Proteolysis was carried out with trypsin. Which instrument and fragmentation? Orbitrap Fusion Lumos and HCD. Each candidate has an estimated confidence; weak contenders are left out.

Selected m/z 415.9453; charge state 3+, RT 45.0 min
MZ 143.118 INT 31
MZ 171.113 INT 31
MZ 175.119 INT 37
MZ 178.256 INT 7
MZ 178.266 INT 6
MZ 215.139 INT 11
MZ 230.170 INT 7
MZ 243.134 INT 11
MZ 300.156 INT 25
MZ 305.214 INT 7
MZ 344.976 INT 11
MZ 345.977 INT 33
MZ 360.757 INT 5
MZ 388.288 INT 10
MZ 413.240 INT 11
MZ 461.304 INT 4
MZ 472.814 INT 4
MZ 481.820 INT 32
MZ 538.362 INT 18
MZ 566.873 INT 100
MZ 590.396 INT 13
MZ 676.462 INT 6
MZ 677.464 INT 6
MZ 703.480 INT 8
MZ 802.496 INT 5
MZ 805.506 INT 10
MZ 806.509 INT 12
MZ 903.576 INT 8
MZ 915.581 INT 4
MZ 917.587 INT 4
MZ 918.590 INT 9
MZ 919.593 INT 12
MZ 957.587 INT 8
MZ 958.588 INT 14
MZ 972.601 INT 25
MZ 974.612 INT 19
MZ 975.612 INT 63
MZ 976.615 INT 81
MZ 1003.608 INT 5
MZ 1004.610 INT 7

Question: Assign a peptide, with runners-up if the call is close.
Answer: IGIEIIK[+304.2071]R (99%)

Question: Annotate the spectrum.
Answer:
143.118	a2
171.113	b2
175.119	y1
215.139	int IE-CO
243.134	int IE
300.156	int GIE
305.214	intact tag
360.757	y3²⁺
413.240	b4
472.814	y5-H2O²⁺
481.820	y5²⁺
538.362	y6²⁺
566.873	y7²⁺
590.396	y2-NH3
703.480	y3-NH3

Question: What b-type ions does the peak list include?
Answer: b2 and b4.

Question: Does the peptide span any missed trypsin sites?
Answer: missed=1; after K7.

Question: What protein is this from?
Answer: 60 kDa heat shock protein, mitochondrial (Hspd1, P63038), residues 463 to 470.

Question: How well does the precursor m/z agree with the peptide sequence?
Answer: That is an error of 0.0 ppm, since the calculated m/z is 415.9453.